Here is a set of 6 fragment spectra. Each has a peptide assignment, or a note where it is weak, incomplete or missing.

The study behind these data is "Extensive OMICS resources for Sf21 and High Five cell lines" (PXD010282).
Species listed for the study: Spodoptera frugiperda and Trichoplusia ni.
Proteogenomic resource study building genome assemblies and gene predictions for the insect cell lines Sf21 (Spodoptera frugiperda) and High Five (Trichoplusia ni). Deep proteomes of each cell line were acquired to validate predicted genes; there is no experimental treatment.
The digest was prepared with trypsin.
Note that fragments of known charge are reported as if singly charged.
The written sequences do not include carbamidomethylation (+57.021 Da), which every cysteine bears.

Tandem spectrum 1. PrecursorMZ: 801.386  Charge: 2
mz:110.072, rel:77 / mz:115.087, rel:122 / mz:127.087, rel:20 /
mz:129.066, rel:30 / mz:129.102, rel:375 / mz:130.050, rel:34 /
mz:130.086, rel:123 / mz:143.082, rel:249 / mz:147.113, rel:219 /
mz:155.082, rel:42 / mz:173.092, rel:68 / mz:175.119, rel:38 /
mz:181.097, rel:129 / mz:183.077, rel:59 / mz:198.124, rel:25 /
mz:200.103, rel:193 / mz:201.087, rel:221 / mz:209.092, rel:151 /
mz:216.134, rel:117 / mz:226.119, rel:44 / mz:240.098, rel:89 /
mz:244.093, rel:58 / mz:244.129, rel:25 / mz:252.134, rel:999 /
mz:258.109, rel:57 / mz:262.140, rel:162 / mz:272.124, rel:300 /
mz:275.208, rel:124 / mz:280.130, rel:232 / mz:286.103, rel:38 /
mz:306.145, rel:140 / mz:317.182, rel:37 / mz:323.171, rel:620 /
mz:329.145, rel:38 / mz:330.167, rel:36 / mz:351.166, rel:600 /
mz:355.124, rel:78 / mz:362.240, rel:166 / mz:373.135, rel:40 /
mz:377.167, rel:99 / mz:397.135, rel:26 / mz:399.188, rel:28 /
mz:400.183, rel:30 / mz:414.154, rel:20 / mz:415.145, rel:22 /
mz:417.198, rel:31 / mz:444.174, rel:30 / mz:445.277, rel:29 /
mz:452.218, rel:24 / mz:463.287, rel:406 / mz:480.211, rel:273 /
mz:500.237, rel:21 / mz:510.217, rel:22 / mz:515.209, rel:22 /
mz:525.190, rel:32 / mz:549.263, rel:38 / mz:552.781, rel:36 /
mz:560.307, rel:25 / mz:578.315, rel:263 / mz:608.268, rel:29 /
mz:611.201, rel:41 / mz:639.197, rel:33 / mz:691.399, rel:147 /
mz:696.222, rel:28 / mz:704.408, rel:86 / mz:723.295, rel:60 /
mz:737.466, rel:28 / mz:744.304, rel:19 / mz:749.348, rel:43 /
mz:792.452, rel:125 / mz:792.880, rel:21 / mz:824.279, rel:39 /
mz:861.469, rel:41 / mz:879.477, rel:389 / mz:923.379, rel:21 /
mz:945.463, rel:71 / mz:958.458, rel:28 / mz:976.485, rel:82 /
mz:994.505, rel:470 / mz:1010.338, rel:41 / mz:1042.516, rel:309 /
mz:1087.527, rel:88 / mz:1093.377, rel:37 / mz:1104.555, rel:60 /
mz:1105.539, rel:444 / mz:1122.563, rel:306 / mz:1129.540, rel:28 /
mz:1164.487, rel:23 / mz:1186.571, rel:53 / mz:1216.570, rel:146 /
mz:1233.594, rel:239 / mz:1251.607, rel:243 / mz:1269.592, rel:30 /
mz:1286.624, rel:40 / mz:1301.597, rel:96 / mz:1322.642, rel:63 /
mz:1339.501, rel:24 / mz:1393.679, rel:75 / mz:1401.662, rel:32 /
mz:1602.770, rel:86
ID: TYNTENSTSVSAISK (0.85); or something unlisted (0.15)
Share of listed intensity explained: 28%; Cleavages seen: 5 of 14; From protein: Uncharacterized protein LOC113496970 (LOC113496970, A0A7E5VV21); Neutral mass: 1600.757 Da
Peak annotations:
y1-H2O: 129.102
y1-NH3: 130.086
y1: 147.113
y2-H2O: 216.134
a3: 351.166
b4: 480.211
y11-H2O 2+: 552.781
y7: 691.399
b6: 723.295
y8: 792.452
parent-NH3 2+: 792.880
y9-H2O: 861.469
y9: 879.477
y11-H2O: 1104.555
y11-NH3: 1105.539
y11: 1122.563

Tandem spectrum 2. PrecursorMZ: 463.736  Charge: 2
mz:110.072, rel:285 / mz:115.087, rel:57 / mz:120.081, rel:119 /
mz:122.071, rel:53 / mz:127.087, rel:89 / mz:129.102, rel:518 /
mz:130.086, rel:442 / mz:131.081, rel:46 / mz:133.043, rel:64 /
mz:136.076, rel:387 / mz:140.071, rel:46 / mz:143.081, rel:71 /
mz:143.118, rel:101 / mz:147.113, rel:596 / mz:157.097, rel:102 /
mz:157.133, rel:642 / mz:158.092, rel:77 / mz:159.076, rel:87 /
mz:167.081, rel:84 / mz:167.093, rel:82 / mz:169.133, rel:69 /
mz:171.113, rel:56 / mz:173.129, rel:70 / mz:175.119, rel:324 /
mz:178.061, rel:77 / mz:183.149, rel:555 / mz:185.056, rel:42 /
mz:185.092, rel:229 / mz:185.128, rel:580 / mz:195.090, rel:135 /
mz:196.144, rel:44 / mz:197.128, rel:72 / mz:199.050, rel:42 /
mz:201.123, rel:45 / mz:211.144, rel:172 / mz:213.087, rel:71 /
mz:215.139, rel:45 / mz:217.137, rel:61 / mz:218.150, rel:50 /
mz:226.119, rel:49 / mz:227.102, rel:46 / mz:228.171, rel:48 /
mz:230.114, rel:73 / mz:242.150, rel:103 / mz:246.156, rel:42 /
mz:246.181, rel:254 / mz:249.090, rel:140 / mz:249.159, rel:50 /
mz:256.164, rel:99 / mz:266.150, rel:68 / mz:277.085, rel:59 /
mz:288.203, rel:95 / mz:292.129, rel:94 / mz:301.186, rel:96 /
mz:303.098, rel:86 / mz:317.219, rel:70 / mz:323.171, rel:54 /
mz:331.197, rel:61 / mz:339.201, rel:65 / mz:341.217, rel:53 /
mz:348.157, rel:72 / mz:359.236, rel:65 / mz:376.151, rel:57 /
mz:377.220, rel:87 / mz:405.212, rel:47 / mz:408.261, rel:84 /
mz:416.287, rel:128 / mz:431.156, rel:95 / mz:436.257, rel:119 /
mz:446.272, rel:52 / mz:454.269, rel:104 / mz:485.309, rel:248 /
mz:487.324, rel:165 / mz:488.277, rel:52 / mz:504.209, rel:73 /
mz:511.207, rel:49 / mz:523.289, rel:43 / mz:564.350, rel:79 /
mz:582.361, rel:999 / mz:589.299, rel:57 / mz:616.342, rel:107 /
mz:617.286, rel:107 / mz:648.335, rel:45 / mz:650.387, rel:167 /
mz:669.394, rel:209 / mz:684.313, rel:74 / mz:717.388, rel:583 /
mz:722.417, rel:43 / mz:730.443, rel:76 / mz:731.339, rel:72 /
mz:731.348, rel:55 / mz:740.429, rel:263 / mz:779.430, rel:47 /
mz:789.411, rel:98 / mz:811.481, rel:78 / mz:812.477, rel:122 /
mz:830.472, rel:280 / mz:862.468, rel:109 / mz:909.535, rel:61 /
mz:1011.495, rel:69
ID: M(+15.99)EYAGIVK (0.95)
Share of listed intensity explained: 23%; Cleavages seen: 6 of 7; Neutral mass: 925.457 Da
Peak annotations:
y1-H2O: 129.102
y1-NH3: 130.086
imm Y: 136.076
y1: 147.113
b2-CH4SO: 213.087
y2-H2O: 228.171
y2: 246.181
a2: 249.090
b2: 277.085
b3-CH4SO: 376.151
y4: 416.287
y5: 487.324
b5-CH4SO: 504.209
y6: 650.387
y7: 779.430

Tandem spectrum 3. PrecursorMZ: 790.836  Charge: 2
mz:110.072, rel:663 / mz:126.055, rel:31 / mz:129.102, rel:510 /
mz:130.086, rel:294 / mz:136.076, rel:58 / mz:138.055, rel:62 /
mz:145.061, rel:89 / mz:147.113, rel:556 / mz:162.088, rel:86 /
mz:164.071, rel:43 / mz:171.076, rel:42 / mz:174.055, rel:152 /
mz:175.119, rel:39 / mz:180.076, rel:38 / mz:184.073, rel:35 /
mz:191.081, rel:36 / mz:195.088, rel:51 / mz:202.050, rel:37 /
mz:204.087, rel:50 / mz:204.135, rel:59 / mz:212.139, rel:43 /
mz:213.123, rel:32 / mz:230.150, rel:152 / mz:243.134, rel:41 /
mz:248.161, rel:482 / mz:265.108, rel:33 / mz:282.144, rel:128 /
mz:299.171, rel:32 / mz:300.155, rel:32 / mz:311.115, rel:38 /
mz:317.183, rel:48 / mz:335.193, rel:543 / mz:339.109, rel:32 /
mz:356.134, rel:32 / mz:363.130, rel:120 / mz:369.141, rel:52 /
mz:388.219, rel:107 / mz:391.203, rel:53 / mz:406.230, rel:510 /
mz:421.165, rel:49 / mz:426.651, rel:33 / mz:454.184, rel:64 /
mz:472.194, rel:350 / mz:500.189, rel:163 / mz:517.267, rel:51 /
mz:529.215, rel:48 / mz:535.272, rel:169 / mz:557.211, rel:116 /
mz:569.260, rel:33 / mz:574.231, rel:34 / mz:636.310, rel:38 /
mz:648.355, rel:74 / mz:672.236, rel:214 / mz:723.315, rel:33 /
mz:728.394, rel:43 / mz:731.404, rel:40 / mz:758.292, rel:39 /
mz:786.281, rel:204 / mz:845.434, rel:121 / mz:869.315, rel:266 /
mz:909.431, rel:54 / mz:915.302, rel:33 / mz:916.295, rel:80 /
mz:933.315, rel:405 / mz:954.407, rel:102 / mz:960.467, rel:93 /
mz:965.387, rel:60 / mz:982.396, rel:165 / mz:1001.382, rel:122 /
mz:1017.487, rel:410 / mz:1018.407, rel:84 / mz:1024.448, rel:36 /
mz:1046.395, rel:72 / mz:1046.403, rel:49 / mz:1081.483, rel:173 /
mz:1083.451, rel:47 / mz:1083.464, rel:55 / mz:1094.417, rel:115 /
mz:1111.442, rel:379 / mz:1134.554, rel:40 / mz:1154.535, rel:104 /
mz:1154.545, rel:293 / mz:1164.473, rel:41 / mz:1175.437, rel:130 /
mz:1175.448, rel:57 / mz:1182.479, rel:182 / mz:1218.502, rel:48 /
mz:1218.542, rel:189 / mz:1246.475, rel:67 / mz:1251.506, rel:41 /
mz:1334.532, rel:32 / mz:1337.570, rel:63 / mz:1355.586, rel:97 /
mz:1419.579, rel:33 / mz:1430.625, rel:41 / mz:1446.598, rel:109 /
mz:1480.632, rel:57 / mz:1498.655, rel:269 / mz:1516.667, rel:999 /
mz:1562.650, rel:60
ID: no reliable match
Neutral mass: 1579.657 Da

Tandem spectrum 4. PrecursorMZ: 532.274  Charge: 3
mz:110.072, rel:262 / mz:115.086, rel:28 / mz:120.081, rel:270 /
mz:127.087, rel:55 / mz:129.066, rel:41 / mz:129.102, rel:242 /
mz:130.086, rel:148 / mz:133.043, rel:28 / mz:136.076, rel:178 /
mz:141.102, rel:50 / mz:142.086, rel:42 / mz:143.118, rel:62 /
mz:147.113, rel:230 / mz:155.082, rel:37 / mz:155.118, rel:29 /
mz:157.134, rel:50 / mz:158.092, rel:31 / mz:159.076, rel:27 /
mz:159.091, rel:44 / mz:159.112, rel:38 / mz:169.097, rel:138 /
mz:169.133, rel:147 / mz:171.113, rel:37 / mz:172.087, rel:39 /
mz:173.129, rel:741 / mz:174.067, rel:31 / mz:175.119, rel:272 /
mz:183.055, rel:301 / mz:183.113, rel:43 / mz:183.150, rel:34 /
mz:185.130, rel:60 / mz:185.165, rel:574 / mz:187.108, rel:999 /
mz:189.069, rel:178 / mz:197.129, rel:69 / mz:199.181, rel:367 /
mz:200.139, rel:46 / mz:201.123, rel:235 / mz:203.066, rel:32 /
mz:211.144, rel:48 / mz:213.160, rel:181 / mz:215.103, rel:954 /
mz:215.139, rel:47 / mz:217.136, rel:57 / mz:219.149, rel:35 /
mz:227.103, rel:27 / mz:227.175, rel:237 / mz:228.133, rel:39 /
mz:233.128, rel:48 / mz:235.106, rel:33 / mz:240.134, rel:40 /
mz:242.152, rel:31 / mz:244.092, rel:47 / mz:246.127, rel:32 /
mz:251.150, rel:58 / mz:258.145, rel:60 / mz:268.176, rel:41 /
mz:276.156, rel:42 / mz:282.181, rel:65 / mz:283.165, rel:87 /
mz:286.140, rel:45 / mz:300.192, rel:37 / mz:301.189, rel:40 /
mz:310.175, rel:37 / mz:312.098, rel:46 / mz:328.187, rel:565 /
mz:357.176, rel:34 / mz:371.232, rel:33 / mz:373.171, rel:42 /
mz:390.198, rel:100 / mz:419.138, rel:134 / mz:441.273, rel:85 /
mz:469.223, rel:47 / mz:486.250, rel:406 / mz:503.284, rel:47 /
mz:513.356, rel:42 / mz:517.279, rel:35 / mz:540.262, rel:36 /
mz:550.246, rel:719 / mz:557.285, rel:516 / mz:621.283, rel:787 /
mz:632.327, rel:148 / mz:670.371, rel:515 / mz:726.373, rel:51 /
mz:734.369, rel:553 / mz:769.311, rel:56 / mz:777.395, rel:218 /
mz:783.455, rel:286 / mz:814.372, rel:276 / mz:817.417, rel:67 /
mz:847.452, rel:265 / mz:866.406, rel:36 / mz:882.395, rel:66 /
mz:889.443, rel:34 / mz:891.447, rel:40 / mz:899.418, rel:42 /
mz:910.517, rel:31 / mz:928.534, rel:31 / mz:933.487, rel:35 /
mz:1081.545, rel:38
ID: unassigned
Neutral mass: 1593.800 Da

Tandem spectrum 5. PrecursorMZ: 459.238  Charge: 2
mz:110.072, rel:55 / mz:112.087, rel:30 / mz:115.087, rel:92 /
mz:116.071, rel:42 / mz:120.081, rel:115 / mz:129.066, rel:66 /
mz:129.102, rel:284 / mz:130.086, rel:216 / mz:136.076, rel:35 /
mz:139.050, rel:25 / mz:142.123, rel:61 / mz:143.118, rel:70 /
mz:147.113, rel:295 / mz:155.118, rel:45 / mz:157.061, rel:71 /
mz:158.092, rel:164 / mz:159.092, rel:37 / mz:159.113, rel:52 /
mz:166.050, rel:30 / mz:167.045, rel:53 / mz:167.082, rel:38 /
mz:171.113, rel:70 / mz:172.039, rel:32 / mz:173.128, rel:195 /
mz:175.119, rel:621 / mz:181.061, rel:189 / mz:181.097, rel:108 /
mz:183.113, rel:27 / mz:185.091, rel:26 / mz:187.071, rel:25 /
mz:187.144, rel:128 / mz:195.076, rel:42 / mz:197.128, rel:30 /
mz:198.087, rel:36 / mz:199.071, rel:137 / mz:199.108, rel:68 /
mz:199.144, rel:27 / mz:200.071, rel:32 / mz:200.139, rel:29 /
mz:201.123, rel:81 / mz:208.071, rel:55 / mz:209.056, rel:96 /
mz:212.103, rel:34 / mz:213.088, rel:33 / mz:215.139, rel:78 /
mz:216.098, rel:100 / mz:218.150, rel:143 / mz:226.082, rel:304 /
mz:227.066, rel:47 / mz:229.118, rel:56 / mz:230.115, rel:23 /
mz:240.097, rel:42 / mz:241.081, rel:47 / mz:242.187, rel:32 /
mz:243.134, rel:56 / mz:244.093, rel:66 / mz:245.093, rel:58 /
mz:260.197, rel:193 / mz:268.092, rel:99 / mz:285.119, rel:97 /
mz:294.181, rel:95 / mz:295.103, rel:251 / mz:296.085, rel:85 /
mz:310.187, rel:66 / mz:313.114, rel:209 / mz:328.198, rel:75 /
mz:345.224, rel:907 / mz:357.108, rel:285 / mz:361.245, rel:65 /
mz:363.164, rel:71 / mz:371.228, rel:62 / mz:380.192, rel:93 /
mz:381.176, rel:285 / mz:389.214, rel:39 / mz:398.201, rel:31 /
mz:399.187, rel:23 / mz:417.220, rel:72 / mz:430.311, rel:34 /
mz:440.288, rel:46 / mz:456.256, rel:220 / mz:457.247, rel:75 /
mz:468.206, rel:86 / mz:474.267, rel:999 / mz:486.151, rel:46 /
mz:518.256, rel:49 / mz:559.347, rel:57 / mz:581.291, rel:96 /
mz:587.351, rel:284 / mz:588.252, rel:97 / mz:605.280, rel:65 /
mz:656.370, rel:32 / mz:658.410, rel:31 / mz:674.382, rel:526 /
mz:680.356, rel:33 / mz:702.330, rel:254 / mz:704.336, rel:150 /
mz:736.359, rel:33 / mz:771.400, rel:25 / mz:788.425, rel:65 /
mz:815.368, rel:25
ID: ENSLEGIR (0.98)
Share of listed intensity explained: 47%; Cleavages seen: 6 of 7; Neutral mass: 916.461 Da
Peak annotations:
imm R-NH3: 112.087
int(GI-CO): 143.118
y1-NH3: 158.092
int(GI): 171.113
int(SL-CO): 173.128
y1: 175.119
int(SL-H2O): 183.113
int(EG): 187.071
int(SL): 201.123
int(LE-CO): 215.139
a2: 216.098
b2-H2O: 226.082
b2-NH3: 227.066
int(LE): 243.134
b2: 244.093
y5 2+: 294.181
b3-H2O: 313.114
y3-NH3: 328.198
y3: 345.224
y4-H2O: 456.256
y4: 474.267
y5: 587.351
y6-H2O: 656.370
y6: 674.382
y7-NH3: 771.400
y7: 788.425

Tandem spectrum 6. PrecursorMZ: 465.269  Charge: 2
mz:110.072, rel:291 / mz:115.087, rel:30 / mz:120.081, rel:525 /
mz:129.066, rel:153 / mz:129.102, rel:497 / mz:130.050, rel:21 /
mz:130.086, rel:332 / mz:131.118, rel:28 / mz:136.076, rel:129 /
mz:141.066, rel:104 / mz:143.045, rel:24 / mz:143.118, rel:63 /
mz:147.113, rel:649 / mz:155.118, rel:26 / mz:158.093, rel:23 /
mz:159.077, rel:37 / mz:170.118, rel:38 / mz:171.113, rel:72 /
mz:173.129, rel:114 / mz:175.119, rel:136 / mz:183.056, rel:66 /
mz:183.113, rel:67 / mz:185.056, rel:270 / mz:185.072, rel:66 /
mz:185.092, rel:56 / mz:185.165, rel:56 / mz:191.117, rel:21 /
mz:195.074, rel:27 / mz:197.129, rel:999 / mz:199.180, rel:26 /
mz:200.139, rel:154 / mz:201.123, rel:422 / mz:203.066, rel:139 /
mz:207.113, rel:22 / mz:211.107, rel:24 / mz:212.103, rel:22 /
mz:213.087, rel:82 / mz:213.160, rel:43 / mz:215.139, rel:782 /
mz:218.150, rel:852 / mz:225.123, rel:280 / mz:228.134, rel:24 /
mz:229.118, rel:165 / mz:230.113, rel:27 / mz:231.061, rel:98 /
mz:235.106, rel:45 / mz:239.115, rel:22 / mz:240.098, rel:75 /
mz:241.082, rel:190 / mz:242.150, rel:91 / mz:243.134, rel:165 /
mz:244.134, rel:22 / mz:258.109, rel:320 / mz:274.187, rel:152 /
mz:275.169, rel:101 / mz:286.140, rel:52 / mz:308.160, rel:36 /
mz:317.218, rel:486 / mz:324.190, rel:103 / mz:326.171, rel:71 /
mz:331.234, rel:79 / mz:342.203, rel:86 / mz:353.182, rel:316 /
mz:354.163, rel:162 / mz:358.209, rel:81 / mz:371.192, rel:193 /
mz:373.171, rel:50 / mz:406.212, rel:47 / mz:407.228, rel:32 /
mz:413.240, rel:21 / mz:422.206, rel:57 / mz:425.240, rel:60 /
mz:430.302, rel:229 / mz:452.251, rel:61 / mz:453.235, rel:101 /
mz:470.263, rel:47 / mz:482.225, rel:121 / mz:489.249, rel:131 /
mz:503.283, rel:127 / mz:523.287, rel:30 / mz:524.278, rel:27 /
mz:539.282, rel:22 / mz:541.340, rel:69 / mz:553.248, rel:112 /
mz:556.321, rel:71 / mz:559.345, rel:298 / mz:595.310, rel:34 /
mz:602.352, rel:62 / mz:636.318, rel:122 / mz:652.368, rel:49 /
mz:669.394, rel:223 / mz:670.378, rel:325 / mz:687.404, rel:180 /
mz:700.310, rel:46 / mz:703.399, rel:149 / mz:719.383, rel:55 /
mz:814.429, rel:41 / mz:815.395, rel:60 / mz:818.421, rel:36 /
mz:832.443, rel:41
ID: ELQEIVAK (0.98)
Share of listed intensity explained: 55%; Cleavages seen: 6 of 7; Neutral mass: 928.523 Da
Peak annotations:
y1-H2O: 129.102
y1-NH3: 130.086
int(VA-CO): 143.118
y1: 147.113
int(VA): 171.113
int(IV-CO): 185.165
y2-H2O: 200.139
y2-NH3: 201.123
int(IV): 213.160
a2: 215.139
y2: 218.150
b2-H2O: 225.123
int(QE-CO): 230.113
int(QE-H2O): 240.098
int(LQ): 242.150
b2: 243.134
int(QE): 258.109
y3: 317.218
int(EIV-H2O): 324.190
int(EIV): 342.203
b3-H2O: 353.182
b3-NH3: 354.163
b3: 371.192
int(EIVA): 413.240
y4: 430.302
int(QEIV): 470.263
b4-H2O: 482.225
y5-H2O: 541.340
y5: 559.345
b5-H2O: 595.310
y6-H2O: 669.394
y6-NH3: 670.378
y6: 687.404